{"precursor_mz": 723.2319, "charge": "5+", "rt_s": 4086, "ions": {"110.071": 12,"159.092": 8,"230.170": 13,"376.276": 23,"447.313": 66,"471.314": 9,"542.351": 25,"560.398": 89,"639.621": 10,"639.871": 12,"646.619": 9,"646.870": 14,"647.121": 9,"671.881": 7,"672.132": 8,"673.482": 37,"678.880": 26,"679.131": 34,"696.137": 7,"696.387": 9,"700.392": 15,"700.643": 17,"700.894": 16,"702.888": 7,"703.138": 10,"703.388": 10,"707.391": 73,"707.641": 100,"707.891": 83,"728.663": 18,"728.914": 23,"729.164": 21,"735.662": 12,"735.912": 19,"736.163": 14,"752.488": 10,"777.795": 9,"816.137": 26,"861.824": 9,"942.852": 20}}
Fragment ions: 376.276 (y1), 447.313 (y2), 560.398 (y3), 673.482 (y4), 471.314 (b2), 542.351 (b3), 752.488 (b5), 777.795 (b14³⁺), 816.137 (b15³⁺), 861.824 (b16³⁺), 942.852 (b18³⁺), 110.071 (imm(H)), 159.092 (imm(W)), 230.170 (tag ion)
First choice: [TMT6plex]-QLAPIWDK[TMT6plex]LGETYK[TMT6plex]DHENIIIAK[TMT6plex] (prob. 99%)
Chemical formula: C156[13C]16H275N35[15N]4O44; Error: +9.2 ppm; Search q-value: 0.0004; Protein match: Protein disulfide-isomerase (P4hb, P09103); Position in protein: 404-426; Neutral mass: 3611.123 Da

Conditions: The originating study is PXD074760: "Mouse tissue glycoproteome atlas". The specimen is from Mus musculus. Recorded for this sample: strain: C57BL/6N; material: small intestine; extract: glycopeptide enriched (ZIC-HILIC); sex: 5 male and 5 female mice plus pooled reference in one TMT set. Digestion was done with trypsin. Note that the data were acquired on Orbitrap Exploris 240 with HCD fragmentation.